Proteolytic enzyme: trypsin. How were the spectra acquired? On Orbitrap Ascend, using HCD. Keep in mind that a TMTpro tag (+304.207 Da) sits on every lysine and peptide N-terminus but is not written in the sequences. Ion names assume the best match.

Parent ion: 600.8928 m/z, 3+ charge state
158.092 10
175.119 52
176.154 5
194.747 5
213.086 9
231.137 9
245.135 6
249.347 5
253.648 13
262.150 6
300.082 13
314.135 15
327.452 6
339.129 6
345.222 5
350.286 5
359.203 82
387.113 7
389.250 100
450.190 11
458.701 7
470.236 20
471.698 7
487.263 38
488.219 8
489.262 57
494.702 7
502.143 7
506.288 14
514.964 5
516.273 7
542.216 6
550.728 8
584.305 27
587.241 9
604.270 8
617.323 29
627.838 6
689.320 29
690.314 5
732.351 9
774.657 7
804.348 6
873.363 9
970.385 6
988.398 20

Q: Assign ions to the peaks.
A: 175.119 y1, 262.150 y2, 359.203 y3, 487.263 y4, 689.320 y6, 804.348 y7, 587.241 b2, 158.092 y1-NH3, 470.236 y4-NH3, 873.363 y8-H3PO4, 988.398 y9-H3PO4, 494.702 y9-H3PO4^2, 489.262 b2-H3PO4, 617.323 b3-H3PO4, 732.351 b4-H3PO4

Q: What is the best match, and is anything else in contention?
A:
  S[+79.9663]DQDS[+79.9663]DSDQPSR	99%

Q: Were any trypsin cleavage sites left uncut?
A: None.

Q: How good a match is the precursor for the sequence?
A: Using the theoretical m/z of 600.8930, one obtains an error of -0.4 ppm.